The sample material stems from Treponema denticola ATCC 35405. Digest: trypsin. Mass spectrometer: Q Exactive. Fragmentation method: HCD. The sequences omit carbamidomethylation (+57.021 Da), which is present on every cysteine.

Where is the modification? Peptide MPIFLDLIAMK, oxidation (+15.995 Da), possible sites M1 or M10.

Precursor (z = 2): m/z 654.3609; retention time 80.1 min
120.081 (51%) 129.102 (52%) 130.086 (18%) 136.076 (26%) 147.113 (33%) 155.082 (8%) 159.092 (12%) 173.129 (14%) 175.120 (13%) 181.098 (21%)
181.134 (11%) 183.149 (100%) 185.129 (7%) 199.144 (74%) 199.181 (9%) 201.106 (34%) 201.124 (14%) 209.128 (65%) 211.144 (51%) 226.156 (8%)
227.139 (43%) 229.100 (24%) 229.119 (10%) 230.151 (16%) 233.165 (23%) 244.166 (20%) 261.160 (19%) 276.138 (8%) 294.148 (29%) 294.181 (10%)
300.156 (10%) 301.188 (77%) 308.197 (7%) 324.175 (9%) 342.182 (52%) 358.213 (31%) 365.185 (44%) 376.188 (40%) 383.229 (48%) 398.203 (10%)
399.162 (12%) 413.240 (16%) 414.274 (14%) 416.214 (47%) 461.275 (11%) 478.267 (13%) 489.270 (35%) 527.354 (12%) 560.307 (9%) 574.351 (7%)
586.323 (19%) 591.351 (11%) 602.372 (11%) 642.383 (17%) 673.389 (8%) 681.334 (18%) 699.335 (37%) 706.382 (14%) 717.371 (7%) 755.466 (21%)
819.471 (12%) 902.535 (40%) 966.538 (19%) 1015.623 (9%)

Ion evidence (y2 at 294.148, b3 at 342.182 and y3 at 365.185) fits M10, not M1. M10 bears the modification, and the peptide is MPIFLDLIAM[Oxidation]K.

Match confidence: confident
Peak identities:
  120.081 Imm-F
  129.102 y1-H2O
  130.086 y1-NH3
  147.113 y1
  201.106 a2
  229.100 b2
  230.151 y2-CH4SO
  276.138 y2-H2O
  294.148 y2
  301.188 y3-CH4SO
  324.175 b3-H2O
  342.182 b3
  358.213 int. PIF
  365.185 y3
  376.188 int. FLD
  413.240 int. DLIA
  414.274 y4-CH4SO
  478.267 y4
  489.270 int. IFLD
  527.354 y5-CH4SO
  586.323 int. PIFLD
  591.351 y5
  642.383 y6-CH4SO
  706.382 y6
  717.371 b6
  755.466 y7-CH4SO
  819.471 y7
  902.535 y8-CH4SO
  966.538 y8
  1015.623 y9-CH4SO